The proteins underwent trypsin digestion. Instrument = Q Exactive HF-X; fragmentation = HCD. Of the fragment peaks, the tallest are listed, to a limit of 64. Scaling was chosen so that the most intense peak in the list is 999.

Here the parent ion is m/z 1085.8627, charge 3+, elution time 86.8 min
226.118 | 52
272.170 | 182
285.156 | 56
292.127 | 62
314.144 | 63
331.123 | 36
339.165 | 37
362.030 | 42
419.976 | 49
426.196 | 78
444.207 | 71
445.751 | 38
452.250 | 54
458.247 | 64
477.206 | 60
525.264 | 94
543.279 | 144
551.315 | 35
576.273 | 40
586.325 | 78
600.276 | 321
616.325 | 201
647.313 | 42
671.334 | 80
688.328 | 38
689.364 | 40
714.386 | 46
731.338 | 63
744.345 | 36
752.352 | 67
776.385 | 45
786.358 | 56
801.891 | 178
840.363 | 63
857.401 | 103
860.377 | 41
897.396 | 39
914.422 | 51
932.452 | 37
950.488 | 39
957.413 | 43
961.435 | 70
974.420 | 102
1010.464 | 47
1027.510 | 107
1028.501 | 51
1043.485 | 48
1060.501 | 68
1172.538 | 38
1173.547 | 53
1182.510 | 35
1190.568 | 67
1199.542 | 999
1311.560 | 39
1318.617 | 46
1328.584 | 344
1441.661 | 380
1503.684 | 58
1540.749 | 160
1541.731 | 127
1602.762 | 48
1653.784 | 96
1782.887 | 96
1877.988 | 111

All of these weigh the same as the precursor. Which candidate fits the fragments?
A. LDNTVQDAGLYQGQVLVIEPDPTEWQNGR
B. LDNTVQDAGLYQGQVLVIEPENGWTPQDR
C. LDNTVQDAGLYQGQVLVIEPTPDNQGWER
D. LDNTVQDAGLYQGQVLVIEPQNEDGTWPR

Answer: D

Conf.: 90%
Fragment annotation: 226.118 is internal-PQ; 272.170 is y2; 285.156 is internal-GQV; 292.127 is internal-YQ; 314.144 is internal-QGQ; 331.123 is internal-DNT; 426.196 is b4-H2O; 444.207 is b4; 458.247 is y3; 477.206 is internal-YQGQ; 525.264 is b5-H2O; 543.279 is b5; 600.276 is y10 2+; 616.325 is y5; 671.334 is b6; 731.338 is y6; 786.358 is b7; 840.363 is b8-NH3; 857.401 is b8; 860.377 is y7; 897.396 is b9-NH3; 914.422 is b9; 932.452 is y16-NH3 2+; 957.413 is y8-NH3; 974.420 is y8; 1010.464 is b10-NH3; 1027.510 is b10; 1172.538 is b11-H2O; 1173.547 is b11-NH3; 1182.510 is y10-NH3; 1190.568 is b11; 1199.542 is y10; 1311.560 is y11-NH3; 1318.617 is b12; 1328.584 is y11; 1441.661 is y12; 1503.684 is b14; 1540.749 is y13; 1602.762 is b15